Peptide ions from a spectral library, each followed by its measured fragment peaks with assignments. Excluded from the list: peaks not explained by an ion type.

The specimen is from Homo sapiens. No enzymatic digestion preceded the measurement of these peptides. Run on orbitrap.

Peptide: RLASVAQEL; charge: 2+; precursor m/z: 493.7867
72.082 : 11% <Imm-V>
84.045 : 33% <Imm-E-H2O>
86.097 : 53% <Imm-L/I>
101.072 : 25% <Imm-Q>
102.056 : 29% <Imm-E>
132.102 : 48% <y1+>
187.108 : 80% <int(SV)>
200.104 : 14% <int(AQ)>
230.114 : 3% <int(QE-CO)>
240.098 : 5% <int(QE-H2O)>
243.135 : 74% <y2-H2O+>
258.109 : 9% <int(QE)>
261.144 : 4% <y2+>
299.688 : 18% <b6++>
329.148 : 4% <int(AQE)>
341.231 : 5% <b3+>
371.194 : 7% <y3-H2O+>
372.174 : 3% <y3-NH3+>
410.252 : 5% <b4-H2O+>
428.264 : 15% <b4+>
499.337 : 26% <a5+>
509.318 : 4% <b5-H2O+>
527.331 : 100% <b5+>
570.374 : 32% <a6+>
598.369 : 99% <b6+>
698.433 : 30% <a7+>
726.428 : 76% <b7+>
855.464 : 8% <b8+>
Reliability: 0.99